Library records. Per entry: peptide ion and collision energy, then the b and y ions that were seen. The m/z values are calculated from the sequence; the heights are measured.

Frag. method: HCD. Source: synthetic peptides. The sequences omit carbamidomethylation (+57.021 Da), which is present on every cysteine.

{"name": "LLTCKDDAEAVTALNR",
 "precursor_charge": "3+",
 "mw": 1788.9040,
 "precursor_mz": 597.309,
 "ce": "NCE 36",
 "x": [175.119, 227.175, 289.162, 402.246, 473.283, 574.331, 651.836, 673.399, 731.376, 744.436, 846.403, 873.479, 917.440, 944.516, 1046.482, 1059.543, 1117.519, 1174.570, 1302.665],
 "height": [19.0, 15.0, 6.0, 21.0, 38.0, 100.0, 5.0, 28.0, 1.0, 21.0, 4.0, 7.0, 8.0, 6.0, 6.0, 4.0, 5.0, 9.0, 1.0],
 "ion": ["y1", "b2", "y2", "y3", "y4", "y5", "y12++", "y6", "b6", "y7", "b7", "y8", "b8", "y9", "b9", "y10", "b10", "y11", "y12"]}

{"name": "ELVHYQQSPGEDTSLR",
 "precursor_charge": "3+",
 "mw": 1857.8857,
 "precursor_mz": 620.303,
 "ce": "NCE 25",
 "x": [175.119, 243.134, 375.235, 437.717, 449.725, 476.283, 479.261, 481.233, 493.241, 541.767, 591.310, 609.291, 642.325, 720.352, 759.353, 770.383, 777.374, 808.887, 874.427, 898.442, 961.458, 985.474],
 "height": [1.0, 2.0, 3.0, 100.0, 10.0, 8.0, 2.0, 11.0, 15.0, 1.0, 12.0, 2.0, 2.0, 5.0, 1.0, 7.0, 15.0, 2.0, 51.0, 7.0, 6.0, 13.0],
 "ion": ["y1", "b2", "y3", "y8++", "b7++", "y4", "b4", "y9++", "b8++", "b9++", "y5", "y11++", "b5", "y6", "y13++", "b6", "y7", "y14++", "y8", "b7", "y9", "b8"]}

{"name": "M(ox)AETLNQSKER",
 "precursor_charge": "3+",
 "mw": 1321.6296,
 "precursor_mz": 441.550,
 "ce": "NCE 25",
 "x": [175.119, 219.080, 304.162, 324.177, 348.122, 381.199, 432.257, 437.741, 488.265, 519.289, 552.786, 588.304, 647.347, 761.390, 874.474],
 "height": [13.8, 27.6, 10.3, 3.4, 10.3, 37.9, 6.9, 31.0, 86.2, 20.7, 100.0, 62.1, 10.3, 10.3, 3.4],
 "ion": ["y1", "b2", "y2", "y5++", "b3", "y6++", "y3", "y7++", "y8++", "y4", "y9++", "y10++", "y5", "y6", "y7"]}

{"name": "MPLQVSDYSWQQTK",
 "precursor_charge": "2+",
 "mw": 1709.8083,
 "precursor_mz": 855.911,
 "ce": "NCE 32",
 "x": [147.113, 229.101, 248.160, 342.185, 376.219, 470.243, 504.278, 569.312, 656.344, 685.323, 690.357, 771.371, 777.389, 790.391, 934.434, 940.452, 1021.466, 1055.479, 1142.511, 1207.545, 1241.580, 1335.604, 1369.638, 1482.722, 1579.775],
 "height": [11.6, 27.9, 25.6, 100.0, 26.7, 66.3, 33.7, 18.6, 1.2, 1.2, 31.4, 8.1, 34.9, 11.6, 5.8, 34.9, 7.0, 22.1, 98.8, 2.3, 66.3, 4.7, 24.4, 18.6, 2.3],
 "ion": ["y1", "b2", "y2", "b3", "y3", "b4", "y4", "b5", "b6", "y11++", "y5", "b7", "y6", "y13++", "b8", "y7", "b9", "y8", "y9", "b10", "y10", "b11", "y11", "y12", "y13"]}

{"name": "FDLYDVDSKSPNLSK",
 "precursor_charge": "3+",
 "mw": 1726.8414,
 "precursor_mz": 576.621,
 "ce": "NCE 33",
 "x": [147.113, 234.145, 263.103, 279.666, 347.229, 376.187, 430.745, 461.272, 488.259, 537.793, 558.325, 595.307, 645.357, 654.277, 676.838, 733.380, 773.452, 790.894, 860.484, 975.511, 1074.579, 1189.606, 1352.669],
 "height": [22.0, 46.0, 100.0, 1.0, 13.0, 14.0, 27.0, 6.0, 17.0, 38.0, 67.0, 60.0, 78.0, 2.0, 84.0, 50.0, 18.0, 37.0, 49.0, 72.0, 24.0, 39.0, 9.0],
 "ion": ["y1", "y2", "b2", "y5++", "y3", "b3", "y8++", "y4", "y9++", "y10++", "y5", "y11++", "y6", "b5", "y12++", "y13++", "y7", "y14++", "y8", "y9", "y10", "y11", "y12"]}

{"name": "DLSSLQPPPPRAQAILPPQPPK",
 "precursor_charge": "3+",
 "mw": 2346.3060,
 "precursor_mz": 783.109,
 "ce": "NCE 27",
 "x": [147.113, 229.118, 244.166, 316.150, 341.218, 403.182, 516.266, 644.325, 663.382, 755.449, 803.975, 852.501, 916.531, 973.073, 1060.105],
 "height": [1.0, 3.0, 2.0, 2.0, 13.0, 3.0, 4.0, 4.0, 7.0, 4.0, 11.0, 100.0, 9.0, 2.0, 2.0],
 "ion": ["y1", "b2", "y2", "b3", "y3", "b4", "b5", "b6", "y6", "y14++", "y15++", "y16++", "y17++", "y18++", "y20++"]}

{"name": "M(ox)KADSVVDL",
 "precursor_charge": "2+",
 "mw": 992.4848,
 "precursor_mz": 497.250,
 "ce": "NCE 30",
 "x": [132.102, 247.129, 276.138, 324.655, 346.197, 347.175, 374.189, 462.202, 549.234, 648.302, 747.371, 862.398],
 "height": [51.0, 100.0, 11.0, 3.0, 5.0, 4.0, 2.0, 7.0, 14.0, 79.0, 31.0, 22.0],
 "ion": ["y1", "y2", "b2", "b6++", "y3", "b3", "b7++", "b4", "b5", "b6", "b7", "b8"]}

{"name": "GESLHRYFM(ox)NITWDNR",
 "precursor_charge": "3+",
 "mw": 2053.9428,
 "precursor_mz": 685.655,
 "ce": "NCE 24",
 "x": [175.119, 187.071, 274.103, 289.162, 340.677, 387.187, 404.189, 422.209, 495.743, 524.246, 533.243, 569.261, 590.268, 626.282, 682.824, 691.316, 733.348, 766.359, 804.400, 826.388, 834.889, 843.411, 883.901, 891.431, 918.443, 934.947, 940.923, 990.479, 1065.478, 1137.515],
 "height": [7.0, 12.0, 9.0, 61.0, 3.0, 3.0, 8.0, 3.0, 13.0, 9.0, 5.0, 18.0, 28.0, 47.0, 64.0, 100.0, 25.0, 26.0, 11.0, 7.0, 46.0, 5.0, 47.0, 9.0, 16.0, 27.0, 4.0, 4.0, 6.0, 5.0],
 "ion": ["y1", "b2", "b3", "y2", "b6++", "b4", "y3", "b7++", "b8++", "b5", "y8++", "b9++", "y4", "b10++", "b11++", "y5", "b12++", "y11++", "y6", "b13++", "y12++", "b7", "b14++", "y13++", "y7", "y14++", "b15++", "b8", "y8", "b9"]}

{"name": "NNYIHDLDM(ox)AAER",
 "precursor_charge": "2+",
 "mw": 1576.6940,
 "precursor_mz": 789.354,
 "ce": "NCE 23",
 "x": [175.119, 229.093, 304.162, 375.199, 392.156, 446.236, 505.241, 537.238, 593.271, 593.780, 642.299, 675.311, 708.298, 732.333, 821.382, 870.410, 936.409, 985.437, 1073.468, 1132.473, 1186.552, 1203.510, 1274.547, 1349.615, 1403.590],
 "height": [10.0, 48.0, 4.0, 4.0, 100.0, 4.0, 29.0, 34.0, 22.0, 17.0, 24.0, 34.0, 12.0, 14.0, 16.0, 7.0, 31.0, 15.0, 69.0, 2.0, 19.0, 2.0, 2.0, 3.0, 3.0],
 "ion": ["y1", "b2", "y2", "y3", "b3", "y4", "b4", "y9++", "y5", "y10++", "b5", "y11++", "y6", "y12++", "y7", "b7", "y8", "b8", "y9", "b9", "y10", "b10", "b11", "y11", "b12"]}

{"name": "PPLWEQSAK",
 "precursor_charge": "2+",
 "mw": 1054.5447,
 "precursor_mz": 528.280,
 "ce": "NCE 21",
 "x": [147.113, 195.113, 218.150, 308.197, 431.227, 433.241, 479.753, 494.276, 562.283, 623.319, 748.362, 838.409, 861.446, 909.446, 958.499],
 "height": [19.0, 4.0, 3.0, 4.0, 3.0, 11.0, 100.0, 2.0, 4.0, 10.0, 18.0, 9.0, 18.0, 22.0, 44.0],
 "ion": ["y1", "b2", "y2", "b3", "y7++", "y4", "y8++", "b4", "y5", "b5", "y6", "b7", "y7", "b8", "y8"]}

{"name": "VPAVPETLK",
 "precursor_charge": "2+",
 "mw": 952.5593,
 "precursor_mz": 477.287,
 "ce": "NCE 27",
 "x": [147.113, 197.128, 268.166, 367.234, 427.753, 587.340, 686.408, 757.445, 854.498],
 "height": [1.0, 5.0, 9.0, 3.0, 100.0, 21.0, 7.0, 18.0, 9.0],
 "ion": ["y1", "b2", "b3", "b4", "y8++", "y5", "y6", "y7", "y8"]}

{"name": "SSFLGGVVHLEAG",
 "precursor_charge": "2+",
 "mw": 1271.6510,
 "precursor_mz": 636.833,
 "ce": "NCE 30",
 "x": [147.076, 175.071, 322.140, 389.203, 435.224, 476.267, 492.245, 526.262, 549.801, 625.330, 724.399, 781.420, 838.442, 884.462, 951.526, 997.547, 1098.594, 1126.589],
 "height": [19.5, 11.7, 62.4, 2.6, 6.5, 5.2, 2.6, 33.8, 2.6, 13.0, 3.9, 16.9, 100.0, 2.6, 32.5, 3.9, 6.5, 6.5],
 "ion": ["y2", "b2", "b3", "y4", "b4", "y10++", "b5", "y5", "y11++", "y6", "y7", "y8", "y9", "b9", "y10", "b10", "y11", "b11"]}

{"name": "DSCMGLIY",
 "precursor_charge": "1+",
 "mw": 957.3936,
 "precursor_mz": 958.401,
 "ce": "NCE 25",
 "x": [295.165, 363.097, 494.137, 551.159, 596.311, 664.243, 756.342, 777.327],
 "height": [4.0, 16.0, 4.0, 36.0, 3.0, 100.0, 2.0, 32.0],
 "ion": ["y2", "b3", "b4", "b5", "y5", "b6", "y6", "b7"]}